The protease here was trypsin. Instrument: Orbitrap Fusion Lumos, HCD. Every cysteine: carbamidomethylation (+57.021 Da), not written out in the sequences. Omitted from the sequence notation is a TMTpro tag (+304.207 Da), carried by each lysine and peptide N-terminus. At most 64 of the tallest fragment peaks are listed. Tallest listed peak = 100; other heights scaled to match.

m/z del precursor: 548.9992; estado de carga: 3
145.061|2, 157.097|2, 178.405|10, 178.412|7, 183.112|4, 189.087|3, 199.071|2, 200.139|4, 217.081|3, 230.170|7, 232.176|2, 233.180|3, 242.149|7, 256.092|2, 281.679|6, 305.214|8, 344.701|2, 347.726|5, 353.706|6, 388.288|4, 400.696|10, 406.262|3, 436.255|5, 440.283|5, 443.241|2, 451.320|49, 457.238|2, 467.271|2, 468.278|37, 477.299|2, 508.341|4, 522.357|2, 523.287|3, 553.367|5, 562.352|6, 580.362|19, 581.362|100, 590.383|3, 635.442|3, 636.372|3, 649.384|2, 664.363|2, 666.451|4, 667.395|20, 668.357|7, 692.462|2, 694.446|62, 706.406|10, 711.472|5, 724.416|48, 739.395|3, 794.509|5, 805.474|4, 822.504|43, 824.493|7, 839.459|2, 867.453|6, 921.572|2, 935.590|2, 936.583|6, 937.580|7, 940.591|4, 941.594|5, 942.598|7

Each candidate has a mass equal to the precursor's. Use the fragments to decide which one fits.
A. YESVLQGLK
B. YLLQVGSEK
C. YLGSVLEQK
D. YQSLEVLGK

The answer is B. The b and y ion matches total 2 for A, 9 for B, 5 for C and 3 for D.

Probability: 0.99
Peaks accounted for:
* 145.06 = int(GS)
* 157.10 = int(VG)
* 189.09 = int(SE-28)
* 199.07 = int(SE-18)
* 217.08 = int(SE)
* 242.15 = int(LQ)
* 281.68 = y2-18(2+)
* 305.21 = tag ion
* 353.71 = y4-18(2+)
* 440.28 = a1
* 451.32 = y1
* 467.27 = y6-18(2+)
* 468.28 = b1
* 553.37 = a2
* 562.35 = y2-18
* 580.36 = y2
* 581.36 = b2
* 649.38 = y3-18
* 666.45 = a3
* 667.40 = y3
* 694.45 = b3
* 706.41 = y4-18
* 724.42 = y4
* 794.51 = a4
* 805.47 = b4-17
* 822.50 = b4
* 921.57 = b5